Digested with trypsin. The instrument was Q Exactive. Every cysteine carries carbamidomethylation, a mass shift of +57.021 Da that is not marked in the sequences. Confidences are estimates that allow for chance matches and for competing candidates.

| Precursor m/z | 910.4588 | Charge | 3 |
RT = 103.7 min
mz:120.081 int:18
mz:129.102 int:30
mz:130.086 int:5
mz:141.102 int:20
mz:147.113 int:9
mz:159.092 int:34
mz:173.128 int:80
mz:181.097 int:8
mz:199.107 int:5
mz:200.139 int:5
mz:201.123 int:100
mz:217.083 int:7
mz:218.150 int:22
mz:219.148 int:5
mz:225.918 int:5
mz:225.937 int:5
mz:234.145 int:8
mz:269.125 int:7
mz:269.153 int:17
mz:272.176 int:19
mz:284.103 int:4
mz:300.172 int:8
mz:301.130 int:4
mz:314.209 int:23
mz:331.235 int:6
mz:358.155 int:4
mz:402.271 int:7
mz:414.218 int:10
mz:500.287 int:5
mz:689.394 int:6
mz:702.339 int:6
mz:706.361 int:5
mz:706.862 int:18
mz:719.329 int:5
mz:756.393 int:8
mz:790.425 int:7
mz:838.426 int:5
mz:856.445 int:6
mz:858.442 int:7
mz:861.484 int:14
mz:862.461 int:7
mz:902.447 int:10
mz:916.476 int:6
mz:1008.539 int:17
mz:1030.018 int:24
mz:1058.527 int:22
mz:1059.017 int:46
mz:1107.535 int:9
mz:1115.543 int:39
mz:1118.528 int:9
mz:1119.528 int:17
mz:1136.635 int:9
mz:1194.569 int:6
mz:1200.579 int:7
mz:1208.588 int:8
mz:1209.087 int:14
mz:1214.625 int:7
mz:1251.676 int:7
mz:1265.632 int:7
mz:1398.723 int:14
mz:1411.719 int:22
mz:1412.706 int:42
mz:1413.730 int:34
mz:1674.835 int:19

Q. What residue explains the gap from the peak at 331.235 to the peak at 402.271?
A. Delta = 71.036; match: alanine (A) (residue mass 71.037).

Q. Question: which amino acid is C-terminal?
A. Lysine, i.e. K.

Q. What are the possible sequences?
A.
#1 TVIWNGPMGVFEFDKFATGTEAIAK - secure, 99%

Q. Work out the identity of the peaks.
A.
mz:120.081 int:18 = immonium F
mz:129.102 int:30 = y1-H2O
mz:130.086 int:5 = y1-NH3
mz:141.102 int:20 = ?
mz:147.113 int:9 = y1
mz:159.092 int:34 = immonium W
mz:173.128 int:80 = a2
mz:181.097 int:8 = ?
mz:199.107 int:5 = ?
mz:200.139 int:5 = y2-H2O
mz:201.123 int:100 = b2
mz:217.083 int:7 = ?
mz:218.150 int:22 = y2
mz:219.148 int:5 = ?
mz:225.918 int:5 = ?
mz:225.937 int:5 = ?
mz:234.145 int:8 = ?
mz:269.125 int:7 = int NGP
mz:269.153 int:17 = ?
mz:272.176 int:19 = int IW-CO
mz:284.103 int:4 = ?
mz:300.172 int:8 = int IW
mz:301.130 int:4 = int WN
mz:314.209 int:23 = b3
mz:331.235 int:6 = y3
mz:358.155 int:4 = ?
mz:402.271 int:7 = y4
mz:414.218 int:10 = ?
mz:500.287 int:5 = b4
mz:689.394 int:6 = ?
mz:702.339 int:6 = ?
mz:706.361 int:5 = ?
mz:706.862 int:18 = ?
mz:719.329 int:5 = ?
mz:756.393 int:8 = ?
mz:790.425 int:7 = y8
mz:838.426 int:5 = ?
mz:856.445 int:6 = ?
mz:858.442 int:7 = ?
mz:861.484 int:14 = ?
mz:862.461 int:7 = ?
mz:902.447 int:10 = ?
mz:916.476 int:6 = ?
mz:1008.539 int:17 = y10
mz:1030.018 int:24 = y19 2+
mz:1058.527 int:22 = y20 2+
mz:1059.017 int:46 = ?
mz:1107.535 int:9 = ?
mz:1115.543 int:39 = y21 2+
mz:1118.528 int:9 = ?
mz:1119.528 int:17 = ?
mz:1136.635 int:9 = y11
mz:1194.569 int:6 = ?
mz:1200.579 int:7 = ?
mz:1208.588 int:8 = y22 2+
mz:1209.087 int:14 = y22 2+ M+1
mz:1214.625 int:7 = ?
mz:1251.676 int:7 = ?
mz:1265.632 int:7 = ?
mz:1398.723 int:14 = y13
mz:1411.719 int:22 = ?
mz:1412.706 int:42 = ?
mz:1413.730 int:34 = ?
mz:1674.835 int:19 = y15